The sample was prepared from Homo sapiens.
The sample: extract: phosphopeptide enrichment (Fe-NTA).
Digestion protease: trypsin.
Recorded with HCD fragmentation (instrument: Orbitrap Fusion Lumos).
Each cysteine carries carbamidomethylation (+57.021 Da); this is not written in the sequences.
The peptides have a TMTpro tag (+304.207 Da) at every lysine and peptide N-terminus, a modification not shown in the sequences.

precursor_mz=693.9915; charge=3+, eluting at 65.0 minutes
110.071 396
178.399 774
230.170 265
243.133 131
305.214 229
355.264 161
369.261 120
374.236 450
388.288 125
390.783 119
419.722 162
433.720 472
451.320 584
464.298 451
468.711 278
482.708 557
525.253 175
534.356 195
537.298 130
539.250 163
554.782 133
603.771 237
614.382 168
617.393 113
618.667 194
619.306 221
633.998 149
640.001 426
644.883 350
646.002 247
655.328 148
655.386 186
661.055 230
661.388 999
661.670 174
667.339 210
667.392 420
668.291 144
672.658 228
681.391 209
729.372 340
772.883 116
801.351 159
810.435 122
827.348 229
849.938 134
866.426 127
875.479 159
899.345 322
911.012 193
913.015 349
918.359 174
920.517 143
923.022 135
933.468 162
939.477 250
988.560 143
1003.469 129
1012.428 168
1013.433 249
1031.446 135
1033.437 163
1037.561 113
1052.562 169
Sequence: S[Phospho]PEEHLEEM[Oxidation]M[Oxidation]K
Conf.: 0.99
Close rivals: none found
Calculated monoisotopic mass: 2078.9551 Da
Precursor mass error: -1.2 ppm
Explained intensity: 33%
Source protein: Tyrosine-protein kinase BAZ1B (BAZ1B, Q9UIG0)
Taxon: Homo sapiens
Peak annotations:
  451.320 y1 +K
  1003.469 y5
  827.348 b4
  482.708 b5 2+ +H
  539.250 b6 2+ +L
  603.771 b7 2+ +E
  668.291 b8 2+ +E
  534.356 y2-CH4SO
  681.391 y3-CH4SO
  810.435 y4-CH4SO
  939.477 y5-CH4SO
  1052.562 y6-CH4SO
  729.372 b4-H3PO4
  866.426 b5-H3PO4
  433.720 b5-H3PO4 2+
  554.782 b7-H3PO4 2+
  619.306 b8-H3PO4 2+
  672.658 parent-CH4SO 3+
  110.071 imm(H)
  305.214 intact tag